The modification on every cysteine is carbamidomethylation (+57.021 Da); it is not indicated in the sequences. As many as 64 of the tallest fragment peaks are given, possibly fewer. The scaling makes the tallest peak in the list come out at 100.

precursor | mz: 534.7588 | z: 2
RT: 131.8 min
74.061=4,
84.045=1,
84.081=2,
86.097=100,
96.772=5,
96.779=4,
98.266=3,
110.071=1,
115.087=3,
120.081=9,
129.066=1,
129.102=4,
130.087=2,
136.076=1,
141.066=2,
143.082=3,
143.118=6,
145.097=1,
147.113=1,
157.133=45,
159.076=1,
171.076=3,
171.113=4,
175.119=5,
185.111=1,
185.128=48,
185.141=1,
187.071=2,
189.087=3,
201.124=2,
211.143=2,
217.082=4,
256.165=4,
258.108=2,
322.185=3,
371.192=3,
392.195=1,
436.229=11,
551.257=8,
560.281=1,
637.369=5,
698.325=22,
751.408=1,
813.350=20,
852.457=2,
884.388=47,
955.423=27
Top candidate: IAADFDNFR (firm)
Modifications: none
Calculated monoisotopic mass: 1067.5036 Da
Precursor error: -0.5 ppm
Intensity explained: 84%
Backbone bonds with an ion: 8 of 8
Assignments: 86.097 [L/I immonium], 115.087 [internal AA-28], 120.081 [F immonium], 143.082 [internal AA], 157.133 [a2], 159.076 [internal AD-28], 175.119 [y1], 185.128 [b2], 187.071 [internal AD], 256.165 [b3], 258.108 [internal AAD], 322.185 [y2], 371.192 [b4], 436.229 [y3], 551.257 [y4], 698.325 [y5], 813.350 [y6], 884.388 [y7], 955.423 [y8]

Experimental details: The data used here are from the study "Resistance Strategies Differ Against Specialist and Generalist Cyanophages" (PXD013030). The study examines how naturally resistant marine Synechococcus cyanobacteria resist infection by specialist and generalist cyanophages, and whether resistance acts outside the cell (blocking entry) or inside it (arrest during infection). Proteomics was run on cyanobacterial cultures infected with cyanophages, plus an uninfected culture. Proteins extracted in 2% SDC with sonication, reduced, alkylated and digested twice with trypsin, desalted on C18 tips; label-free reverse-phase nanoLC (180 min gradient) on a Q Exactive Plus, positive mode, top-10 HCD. Sample details: organism: Synechococcus; treatment: cyanophage infection. Peptides were produced with trypsin as the protease. Ions fragmented via HCD.